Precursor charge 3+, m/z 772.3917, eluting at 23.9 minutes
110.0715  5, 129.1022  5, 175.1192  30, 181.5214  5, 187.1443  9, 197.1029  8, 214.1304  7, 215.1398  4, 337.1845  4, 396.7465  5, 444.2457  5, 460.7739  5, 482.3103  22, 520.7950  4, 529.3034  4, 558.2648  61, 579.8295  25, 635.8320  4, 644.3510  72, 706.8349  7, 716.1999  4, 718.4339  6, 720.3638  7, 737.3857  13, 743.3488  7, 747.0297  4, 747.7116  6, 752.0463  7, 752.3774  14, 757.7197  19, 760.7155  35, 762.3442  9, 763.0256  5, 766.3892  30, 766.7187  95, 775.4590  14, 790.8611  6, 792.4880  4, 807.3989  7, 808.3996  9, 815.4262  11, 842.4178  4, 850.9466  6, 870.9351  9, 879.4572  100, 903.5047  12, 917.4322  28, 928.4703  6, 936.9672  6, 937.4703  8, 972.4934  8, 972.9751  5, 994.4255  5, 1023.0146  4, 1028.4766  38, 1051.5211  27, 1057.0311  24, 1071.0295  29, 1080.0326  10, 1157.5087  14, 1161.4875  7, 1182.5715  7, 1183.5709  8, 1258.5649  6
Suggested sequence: GRGTADGAGVADETHQGPRPPLR, probability 99%
Mods: none
Molecular formula: C95H155N35O33
Precursor mass error: +0.3 ppm
Share of listed intensity explained: 77%
Backbone bonds with an ion: 17 of 22
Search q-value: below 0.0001
Precursor neutral mass: 2314.153 Da
Residues the ladder does not order: G1-R2, A11-D12, P18-R19, P20-L22
Ion assignments:
110.0715  5 [immonium H], 129.1022  5 [unassigned], 175.1192  30 [y1], 181.5214  5 [unassigned], 187.1443  9 [unassigned], 197.1029  8 [b2-NH3], 214.1304  7 [b2], 215.1398  4 [unassigned], 337.1845  4 [unassigned], 396.7465  5 [y7^2], 444.2457  5 [unassigned], 460.7739  5 [y8^2], 482.3103  22 [y4], 520.7950  4 [y9-NH3^2], 529.3034  4 [y9^2], 558.2648  61 [b6], 579.8295  25 [y10^2], 635.8320  4 [y11-NH3^2], 644.3510  72 [y11^2], 706.8349  7 [unassigned], 716.1999  4 [unassigned], 718.4339  6 [y6-NH3], 720.3638  7 [unassigned], 737.3857  13 [y13^2], 743.3488  7 [b9], 747.0297  4 [unassigned], 747.7116  6 [unassigned], 752.0463  7 [unassigned], 752.3774  14 [unassigned], 757.7197  19 [unassigned], 760.7155  35 [unassigned], 762.3442  9 [b16^2], 763.0256  5 [unassigned], 766.3892  30 [parent-H2O^3], 766.7187  95 [parent-NH3^3], 775.4590  14 [y7-NH3], 790.8611  6 [b17^2], 792.4880  4 [y7], 807.3989  7 [unassigned], 808.3996  9 [unassigned], 815.4262  11 [y15^2], 842.4178  4 [b10], 850.9466  6 [y16^2], 870.9351  9 [y17-NH3^2], 879.4572  100 [y17^2], 903.5047  12 [y8-NH3], 917.4322  28 [b19^2], 928.4703  6 [y18-NH3^2], 936.9672  6 [y18^2], 937.4703  8 [y18^2 isotope], 972.4934  8 [y19^2], 972.9751  5 [unassigned], 994.4255  5 [unassigned], 1023.0146  4 [y20^2], 1028.4766  38 [b12], 1051.5211  27 [y21^2], 1057.0311  24 [unassigned], 1071.0295  29 [b22^2], 1080.0326  10 [unassigned], 1157.5087  14 [b13], 1161.4875  7 [unassigned], 1182.5715  7 [unassigned], 1183.5709  8 [unassigned], 1258.5649  6 [b14]

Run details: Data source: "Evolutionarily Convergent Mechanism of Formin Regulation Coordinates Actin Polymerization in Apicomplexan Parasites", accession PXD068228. The sample was prepared from Toxoplasma gondii ME49. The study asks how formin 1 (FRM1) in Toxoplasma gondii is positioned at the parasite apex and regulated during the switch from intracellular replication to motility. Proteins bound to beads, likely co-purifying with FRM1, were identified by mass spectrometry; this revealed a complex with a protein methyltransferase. Conditions of this sample: strain: ME49; extract: in-gel tryptic digest. Protease used: trypsin. Which instrument? Orbitrap Eclipse.